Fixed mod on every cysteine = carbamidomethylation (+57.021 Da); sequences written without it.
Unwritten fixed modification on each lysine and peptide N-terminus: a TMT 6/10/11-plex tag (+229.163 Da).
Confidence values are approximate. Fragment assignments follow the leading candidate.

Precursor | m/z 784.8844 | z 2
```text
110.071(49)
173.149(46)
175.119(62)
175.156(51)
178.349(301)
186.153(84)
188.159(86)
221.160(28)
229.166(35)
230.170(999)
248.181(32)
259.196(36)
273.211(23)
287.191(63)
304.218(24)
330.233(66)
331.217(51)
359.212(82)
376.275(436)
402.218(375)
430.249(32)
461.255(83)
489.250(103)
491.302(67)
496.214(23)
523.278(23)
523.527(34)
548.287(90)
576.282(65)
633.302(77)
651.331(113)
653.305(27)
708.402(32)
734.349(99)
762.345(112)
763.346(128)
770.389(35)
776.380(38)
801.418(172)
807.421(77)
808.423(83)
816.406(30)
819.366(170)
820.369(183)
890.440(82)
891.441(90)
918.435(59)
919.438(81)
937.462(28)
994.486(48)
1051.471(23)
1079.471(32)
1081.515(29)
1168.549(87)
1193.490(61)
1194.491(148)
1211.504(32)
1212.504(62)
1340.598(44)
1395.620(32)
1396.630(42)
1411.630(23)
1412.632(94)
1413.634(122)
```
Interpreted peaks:
230.170,tag ion
259.196,a1
287.191,b1
376.275,y1
402.218,b2
461.255,a3
489.250,b3
491.302,y2
548.287,a4
576.282,b4
633.302,b5
651.331,y3
734.349,a6
762.345,b6
807.421,y5
819.366,b7
890.440,a8
891.441,a8 isotope
918.435,b8
919.438,y6-NH3
1193.490,b10
Proposed sequence: GDSSGEGVCDK
Posterior probability: 99%
Molecular formula: C57[13C]8H107N15[15N]2O25S | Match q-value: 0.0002 | Protein: Melanotransferrin (MELTF, P08582) | Protein positions: 191-201 | Protein's organism: Homo sapiens | Neutral mass: 1567.754 Da

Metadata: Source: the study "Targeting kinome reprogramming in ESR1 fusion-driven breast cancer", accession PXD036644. Organisms in this study: Homo sapiens and Mus musculus. Conditions of this sample: material: patient-derived xenograft tumor; clinical group: ER-positive breast cancer; fraction: 05. Proteolysis was carried out with trypsin. MS2 spectra: HCD, acquired on LTQ Orbitrap.